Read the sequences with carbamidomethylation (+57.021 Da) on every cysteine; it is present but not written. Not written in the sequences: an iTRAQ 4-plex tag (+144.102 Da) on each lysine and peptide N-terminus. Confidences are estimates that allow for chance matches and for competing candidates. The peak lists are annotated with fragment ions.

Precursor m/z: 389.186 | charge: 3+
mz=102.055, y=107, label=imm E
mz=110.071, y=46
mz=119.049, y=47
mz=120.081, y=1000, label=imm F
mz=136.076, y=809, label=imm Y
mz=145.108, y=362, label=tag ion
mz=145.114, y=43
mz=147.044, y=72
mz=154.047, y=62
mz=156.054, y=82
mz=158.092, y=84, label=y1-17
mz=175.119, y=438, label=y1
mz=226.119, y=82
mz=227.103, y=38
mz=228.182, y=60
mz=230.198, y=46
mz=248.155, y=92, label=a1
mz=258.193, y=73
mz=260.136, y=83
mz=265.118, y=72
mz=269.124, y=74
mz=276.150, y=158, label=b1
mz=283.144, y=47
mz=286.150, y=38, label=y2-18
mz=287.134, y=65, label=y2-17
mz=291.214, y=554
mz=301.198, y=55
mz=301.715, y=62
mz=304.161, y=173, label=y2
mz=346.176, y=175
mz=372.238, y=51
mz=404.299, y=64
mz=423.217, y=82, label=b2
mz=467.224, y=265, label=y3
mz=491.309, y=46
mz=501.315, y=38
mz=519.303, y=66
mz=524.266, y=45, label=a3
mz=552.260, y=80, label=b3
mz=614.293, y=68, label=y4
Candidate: MFEFYER
Assignment confidence: 99%
Chemical formula: C52[13C]3H76N11[15N]O14S
Share of listed intensity explained: 65%
Bond coverage: 6 of 6
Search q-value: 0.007
Protein match: NADH dehydrogenase [ubiquinone] iron-sulfur protein 2, mitochondrial (Ndufs2, Q91WD5)
Neutral mass: 1164.536 Da
Stretches of unproven order: none

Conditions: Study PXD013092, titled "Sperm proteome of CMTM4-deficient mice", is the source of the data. The sample originates from Mus musculus. The protease used was trypsin. The peptides were measured on Q Exactive.